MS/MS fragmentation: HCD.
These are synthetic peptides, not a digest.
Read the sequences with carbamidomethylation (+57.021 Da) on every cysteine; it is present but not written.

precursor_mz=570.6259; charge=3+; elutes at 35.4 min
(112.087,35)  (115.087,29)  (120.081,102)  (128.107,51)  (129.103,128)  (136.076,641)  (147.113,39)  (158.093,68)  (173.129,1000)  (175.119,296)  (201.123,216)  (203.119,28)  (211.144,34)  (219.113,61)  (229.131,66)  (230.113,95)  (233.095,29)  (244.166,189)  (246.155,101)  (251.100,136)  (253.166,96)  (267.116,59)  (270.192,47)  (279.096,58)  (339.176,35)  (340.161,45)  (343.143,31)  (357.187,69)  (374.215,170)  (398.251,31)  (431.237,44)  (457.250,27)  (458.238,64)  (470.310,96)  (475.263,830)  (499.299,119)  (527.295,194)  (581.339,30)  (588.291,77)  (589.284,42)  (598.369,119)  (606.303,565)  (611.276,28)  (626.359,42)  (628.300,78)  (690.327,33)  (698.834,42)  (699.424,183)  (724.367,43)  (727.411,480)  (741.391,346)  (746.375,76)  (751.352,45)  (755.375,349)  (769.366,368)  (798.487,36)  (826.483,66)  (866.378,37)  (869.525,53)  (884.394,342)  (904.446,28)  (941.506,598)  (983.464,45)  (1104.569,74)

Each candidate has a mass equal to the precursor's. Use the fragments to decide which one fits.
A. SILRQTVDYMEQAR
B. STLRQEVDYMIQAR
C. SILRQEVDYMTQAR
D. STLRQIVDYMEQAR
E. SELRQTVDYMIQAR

Result: C, SILRQEVDYMTQAR.

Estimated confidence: 99%
Peak assignments: 173.129 a2, 475.263 y4, 136.076 immonium Y, 941.506 b8, 606.303 y5, 727.411 b6, 769.366 y6, 755.375 y12²⁺, 884.394 y7, 175.119 y1, 201.123 b2, 527.295 int. LRQE, 374.215 y3, 598.369 b5, 246.155 y2, 470.310 b4, 230.113 int. TQ, 588.291 y5-H2O, 746.375 y12-H2O²⁺, 1104.569 b9, 357.187 y3-NH3, 158.093 y1-NH3, 826.483 b7, 229.131 y2-NH3, 458.238 y4-NH3, 279.096 int. DY, 270.192 int. LR, 751.352 y6-H2O, 983.464 y8, 698.834 y11²⁺, 866.378 y7-H2O, 798.487 a7, 112.087 immonium R-NH3, 690.327 y11-NH3²⁺, 398.251 int. LRQ, 581.339 b5-NH3, 233.095 int. MT, 457.250 y4-H2O